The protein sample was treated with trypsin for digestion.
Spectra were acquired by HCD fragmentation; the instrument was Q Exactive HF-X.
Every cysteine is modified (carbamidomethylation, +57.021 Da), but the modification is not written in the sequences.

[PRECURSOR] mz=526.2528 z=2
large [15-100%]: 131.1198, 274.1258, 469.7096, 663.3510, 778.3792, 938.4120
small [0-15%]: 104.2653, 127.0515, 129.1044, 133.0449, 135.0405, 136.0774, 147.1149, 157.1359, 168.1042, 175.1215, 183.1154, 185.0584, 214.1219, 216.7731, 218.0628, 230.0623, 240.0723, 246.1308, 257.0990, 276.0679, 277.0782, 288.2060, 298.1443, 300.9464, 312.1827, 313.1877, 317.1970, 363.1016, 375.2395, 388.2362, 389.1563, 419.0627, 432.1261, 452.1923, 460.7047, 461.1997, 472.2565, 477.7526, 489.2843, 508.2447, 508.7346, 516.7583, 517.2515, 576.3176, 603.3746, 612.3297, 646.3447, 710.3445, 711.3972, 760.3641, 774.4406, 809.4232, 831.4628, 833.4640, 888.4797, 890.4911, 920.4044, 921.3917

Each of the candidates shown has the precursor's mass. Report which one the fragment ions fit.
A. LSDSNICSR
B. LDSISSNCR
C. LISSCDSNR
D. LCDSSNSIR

Answer: D, LCDSSNSIR. b and y ions with a match: 3 for A, 3 for B, 3 for C and 11 for D.

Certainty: 99%
Peak assignments: [(175.1215, "y1 +R"), (288.2060, "y2 +I"), (375.2395, "y3 +S"), (489.2843, "y4 +N"), (576.3176, "y5 +S"), (663.3510, "y6 +S"), (778.3792, "y7 +D"), (938.4120, "y8 +C"), (469.7096, "y8(2+)"), (274.1258, "b2 +LC"), (389.1563, "b3 +D"), (472.2565, "y4-NH3"), (760.3641, "y7-H2O"), (920.4044, "y8-H2O"), (921.3917, "y8-NH3"), (460.7047, "y8-H2O(2+)"), (461.1997, "y8-NH3(2+)"), (246.1308, "a2"), (517.2515, "precursor-H2O(2+)"), (276.0679, "internal CD"), (363.1016, "internal CDS"), (133.0449, "C(cam) immonium")]